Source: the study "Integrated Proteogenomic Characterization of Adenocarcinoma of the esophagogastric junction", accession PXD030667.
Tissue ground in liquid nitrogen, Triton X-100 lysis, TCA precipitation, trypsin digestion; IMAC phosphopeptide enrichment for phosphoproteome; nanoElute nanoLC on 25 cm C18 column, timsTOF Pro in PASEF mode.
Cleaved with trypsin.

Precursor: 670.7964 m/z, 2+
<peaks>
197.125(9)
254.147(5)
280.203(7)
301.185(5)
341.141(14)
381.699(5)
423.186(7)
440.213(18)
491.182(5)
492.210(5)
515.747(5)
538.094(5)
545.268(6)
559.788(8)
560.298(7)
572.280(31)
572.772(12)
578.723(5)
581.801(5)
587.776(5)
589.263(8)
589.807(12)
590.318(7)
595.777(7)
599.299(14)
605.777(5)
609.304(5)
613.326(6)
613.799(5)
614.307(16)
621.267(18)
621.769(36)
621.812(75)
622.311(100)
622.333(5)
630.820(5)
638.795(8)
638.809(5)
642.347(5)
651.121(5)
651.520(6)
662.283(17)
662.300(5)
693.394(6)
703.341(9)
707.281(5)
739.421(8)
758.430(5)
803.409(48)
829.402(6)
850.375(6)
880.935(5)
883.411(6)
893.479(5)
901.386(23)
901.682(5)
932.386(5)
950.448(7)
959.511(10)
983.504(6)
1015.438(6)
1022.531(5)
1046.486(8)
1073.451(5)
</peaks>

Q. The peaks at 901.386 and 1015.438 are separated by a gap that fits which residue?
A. Observed difference: 114.052. Matching residue: asparagine (N). Residue mass: 114.043.

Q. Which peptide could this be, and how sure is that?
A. VPENPPS[+79.9663]M[+15.9949]VFK - very strong, 99%

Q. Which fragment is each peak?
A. b4-NH3 423.186 | b4 440.213 | y10-H3PO4^2+ 572.280 | y10-CH4SO^2+ 589.263 | y5-H3PO4 609.304 | y10^2+ 621.267 | precursor-H3PO4^2+ 621.812 | precursor-H3PO4^2+ 13C 622.311 | precursor-NH3^2+ 662.283 | b7-H3PO4 703.341 | y5 707.281 | y7-H3PO4 803.409 | b8-H3PO4 850.375 | y7 901.386 | y8 1015.438 | y9-H3PO4 1046.486

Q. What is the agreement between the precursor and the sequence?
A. Theoretical m/z 670.8014; mass error -7.5 ppm.